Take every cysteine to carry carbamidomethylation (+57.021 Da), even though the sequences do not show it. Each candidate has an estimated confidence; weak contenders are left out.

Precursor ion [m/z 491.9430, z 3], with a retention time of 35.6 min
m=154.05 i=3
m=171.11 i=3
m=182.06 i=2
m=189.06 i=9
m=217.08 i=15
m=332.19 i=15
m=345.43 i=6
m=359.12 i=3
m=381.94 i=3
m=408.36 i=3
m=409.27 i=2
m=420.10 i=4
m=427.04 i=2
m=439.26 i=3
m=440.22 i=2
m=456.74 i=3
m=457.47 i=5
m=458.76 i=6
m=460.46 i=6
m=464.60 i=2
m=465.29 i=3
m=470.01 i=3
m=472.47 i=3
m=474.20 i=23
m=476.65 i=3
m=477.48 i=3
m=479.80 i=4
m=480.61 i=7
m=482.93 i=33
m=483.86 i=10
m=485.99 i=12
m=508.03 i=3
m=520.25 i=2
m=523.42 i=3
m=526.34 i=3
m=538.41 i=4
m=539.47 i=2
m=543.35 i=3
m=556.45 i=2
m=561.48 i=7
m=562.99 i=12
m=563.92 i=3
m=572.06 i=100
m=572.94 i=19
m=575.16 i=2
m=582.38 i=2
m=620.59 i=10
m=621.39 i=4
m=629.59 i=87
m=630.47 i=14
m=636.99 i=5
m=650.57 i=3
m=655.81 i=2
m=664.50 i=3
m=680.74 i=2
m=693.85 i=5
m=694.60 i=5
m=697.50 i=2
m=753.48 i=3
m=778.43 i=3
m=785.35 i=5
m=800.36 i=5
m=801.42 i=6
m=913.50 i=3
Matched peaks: [(460.46, "y4"), (561.48, "y5"), (345.43, "y6^2"), (523.42, "y9^2"), (572.06, "y10^2"), (629.59, "y11^2"), (217.08, "b2"), (332.19, "b3"), (785.35, "b7"), (913.50, "b8"), (562.99, "y10-18^2"), (620.59, "y11-18^2"), (189.06, "a2"), (485.99, "precursor-18^3")]
Call: SEDPKIDKTTVLK (prob. 0.99)
Modified residues: none
Bonds covered: 6 of 12
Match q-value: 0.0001
Measured neutral mass: 1472.807 Da

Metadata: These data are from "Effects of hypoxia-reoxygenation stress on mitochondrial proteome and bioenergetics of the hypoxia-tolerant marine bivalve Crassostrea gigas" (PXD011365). The origin of the sample is Magallana gigas. Digestion protease: trypsin. MS/MS fragmentation: CID. The fragment scans are low resolution (about ±0.5 m/z).